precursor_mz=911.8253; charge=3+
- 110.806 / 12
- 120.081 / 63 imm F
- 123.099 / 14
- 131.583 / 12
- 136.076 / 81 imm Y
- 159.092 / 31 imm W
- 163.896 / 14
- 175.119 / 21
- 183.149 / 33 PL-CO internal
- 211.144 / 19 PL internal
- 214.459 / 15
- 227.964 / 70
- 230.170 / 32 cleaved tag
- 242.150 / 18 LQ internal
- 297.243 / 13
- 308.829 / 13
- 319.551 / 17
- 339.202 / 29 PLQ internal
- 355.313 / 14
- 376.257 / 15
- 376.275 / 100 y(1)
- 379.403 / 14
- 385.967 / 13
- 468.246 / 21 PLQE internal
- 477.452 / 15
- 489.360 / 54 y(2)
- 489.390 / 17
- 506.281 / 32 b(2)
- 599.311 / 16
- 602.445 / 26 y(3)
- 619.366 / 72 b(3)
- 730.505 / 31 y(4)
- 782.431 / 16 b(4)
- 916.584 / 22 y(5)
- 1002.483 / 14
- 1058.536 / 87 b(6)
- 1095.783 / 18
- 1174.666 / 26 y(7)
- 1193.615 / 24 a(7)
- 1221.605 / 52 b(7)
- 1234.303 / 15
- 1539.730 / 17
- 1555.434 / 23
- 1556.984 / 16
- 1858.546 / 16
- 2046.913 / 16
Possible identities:
  [TMT6plex]-EFIYEFYPLQEEWQLLK[TMT6plex] | secure, 99%
Modified residues: a TMT 6/10/11-plex tag on the N-terminus and a TMT 6/10/11-plex tag on K17
Formula: C128[13C]8H195N23[15N]2O34
Monoisotopic mass: 2732.4507 Da
Error: +1.2 ppm
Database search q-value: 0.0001
From protein: Hillarin (Hil, Q0E908)
Organism: Drosophila melanogaster
Residues the ladder does not order: E1-F2, E5-F6, P8-Q10

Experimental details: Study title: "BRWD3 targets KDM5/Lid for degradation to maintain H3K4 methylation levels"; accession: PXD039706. The sample is from Drosophila melanogaster. Digestion was done with trypsin. Mass spectrometer: Orbitrap Fusion. Fragmentation method: HCD.